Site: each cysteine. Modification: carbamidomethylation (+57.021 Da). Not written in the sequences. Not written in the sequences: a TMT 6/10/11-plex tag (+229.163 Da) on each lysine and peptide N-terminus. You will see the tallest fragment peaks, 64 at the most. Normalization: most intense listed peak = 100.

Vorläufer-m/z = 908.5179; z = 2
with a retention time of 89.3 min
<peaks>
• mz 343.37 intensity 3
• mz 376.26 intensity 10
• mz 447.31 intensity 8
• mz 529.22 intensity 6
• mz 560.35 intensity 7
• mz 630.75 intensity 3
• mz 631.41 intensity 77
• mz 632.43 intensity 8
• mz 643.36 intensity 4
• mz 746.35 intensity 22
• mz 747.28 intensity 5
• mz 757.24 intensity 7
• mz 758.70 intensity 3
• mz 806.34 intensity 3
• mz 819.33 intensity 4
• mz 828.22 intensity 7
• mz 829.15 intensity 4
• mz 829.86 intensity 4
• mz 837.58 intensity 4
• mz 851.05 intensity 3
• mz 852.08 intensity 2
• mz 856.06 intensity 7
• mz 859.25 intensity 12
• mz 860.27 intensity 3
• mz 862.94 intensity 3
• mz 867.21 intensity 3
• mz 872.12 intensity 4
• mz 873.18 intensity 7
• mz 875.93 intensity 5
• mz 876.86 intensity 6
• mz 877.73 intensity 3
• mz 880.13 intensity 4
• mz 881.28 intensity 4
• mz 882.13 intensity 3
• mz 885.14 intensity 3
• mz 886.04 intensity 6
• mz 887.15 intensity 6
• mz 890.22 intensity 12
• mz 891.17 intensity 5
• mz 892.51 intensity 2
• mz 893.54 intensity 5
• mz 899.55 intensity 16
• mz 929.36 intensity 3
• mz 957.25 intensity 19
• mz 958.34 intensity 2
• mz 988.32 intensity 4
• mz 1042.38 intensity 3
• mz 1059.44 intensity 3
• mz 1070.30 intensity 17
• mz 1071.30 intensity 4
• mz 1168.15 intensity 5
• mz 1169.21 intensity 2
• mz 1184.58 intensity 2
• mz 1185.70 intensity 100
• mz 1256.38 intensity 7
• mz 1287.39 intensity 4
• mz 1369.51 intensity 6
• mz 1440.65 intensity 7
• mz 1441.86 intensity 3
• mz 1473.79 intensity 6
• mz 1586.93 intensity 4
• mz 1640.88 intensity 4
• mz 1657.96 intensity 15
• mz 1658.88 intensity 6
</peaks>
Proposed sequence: LGENNAELN(+0.98)ALAK (confident)
PTMs: deamidation on N9; Calculated monoisotopic mass: 1815.0144 Da; Precursor mass error: +3.8 ppm; Bonds covered: 11 of 12; Source protein: Carboxypeptidase B (CPB1, P15086); Observed mass: 1815.021 Da; Order not shown by the fragments: G2-E3
Annotation:
<peaks>
• mz 343.37 intensity 3 [?]
• mz 376.26 intensity 10 [y1]
• mz 447.31 intensity 8 [y2]
• mz 529.22 intensity 6 [b3]
• mz 560.35 intensity 7 [y3]
• mz 630.75 intensity 3 [?]
• mz 631.41 intensity 77 [y4]
• mz 632.43 intensity 8 [y4 M+1]
• mz 643.36 intensity 4 [b4]
• mz 746.35 intensity 22 [y5]
• mz 747.28 intensity 5 [y5 M+1]
• mz 757.24 intensity 7 [b5]
• mz 758.70 intensity 3 [?]
• mz 806.34 intensity 3 [?]
• mz 819.33 intensity 4 [?]
• mz 828.22 intensity 7 [b6]
• mz 829.15 intensity 4 [b6 M+1]
• mz 829.86 intensity 4 [?]
• mz 837.58 intensity 4 [?]
• mz 851.05 intensity 3 [?]
• mz 852.08 intensity 2 [?]
• mz 856.06 intensity 7 [?]
• mz 859.25 intensity 12 [y6]
• mz 860.27 intensity 3 [y6 M+1]
• mz 862.94 intensity 3 [?]
• mz 867.21 intensity 3 [?]
• mz 872.12 intensity 4 [?]
• mz 873.18 intensity 7 [?]
• mz 875.93 intensity 5 [?]
• mz 876.86 intensity 6 [?]
• mz 877.73 intensity 3 [?]
• mz 880.13 intensity 4 [?]
• mz 881.28 intensity 4 [?]
• mz 882.13 intensity 3 [?]
• mz 885.14 intensity 3 [?]
• mz 886.04 intensity 6 [?]
• mz 887.15 intensity 6 [?]
• mz 890.22 intensity 12 [?]
• mz 891.17 intensity 5 [?]
• mz 892.51 intensity 2 [?]
• mz 893.54 intensity 5 [?]
• mz 899.55 intensity 16 [prec-H2O 2+]
• mz 929.36 intensity 3 [a7]
• mz 957.25 intensity 19 [b7]
• mz 958.34 intensity 2 [b7 M+1]
• mz 988.32 intensity 4 [?]
• mz 1042.38 intensity 3 [?]
• mz 1059.44 intensity 3 [y8]
• mz 1070.30 intensity 17 [b8]
• mz 1071.30 intensity 4 [b8 M+1]
• mz 1168.15 intensity 5 [?]
• mz 1169.21 intensity 2 [?]
• mz 1184.58 intensity 2 [?]
• mz 1185.70 intensity 100 [b9]
• mz 1256.38 intensity 7 [b10]
• mz 1287.39 intensity 4 [?]
• mz 1369.51 intensity 6 [b11]
• mz 1440.65 intensity 7 [b12]
• mz 1441.86 intensity 3 [?]
• mz 1473.79 intensity 6 [y12]
• mz 1586.93 intensity 4 [?]
• mz 1640.88 intensity 4 [?]
• mz 1657.96 intensity 15 [?]
• mz 1658.88 intensity 6 [?]
</peaks>

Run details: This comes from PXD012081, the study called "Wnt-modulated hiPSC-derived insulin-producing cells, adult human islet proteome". The specimen is from Homo sapiens. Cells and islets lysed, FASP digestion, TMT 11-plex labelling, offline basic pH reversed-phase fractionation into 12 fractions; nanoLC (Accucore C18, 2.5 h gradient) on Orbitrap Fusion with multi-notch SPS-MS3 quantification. Sample conditions: run type: fraction series; material: hiPSC-derived pancreatic endocrine cells and adult pancreatic islets (mixed in TMT pool); extract: basic pH reversed-phase peptide fraction. Proteolysis was carried out with trypsin. Spectra from Orbitrap Fusion, fragmentation method CID. The fragment scans are low resolution (about ±0.5 m/z).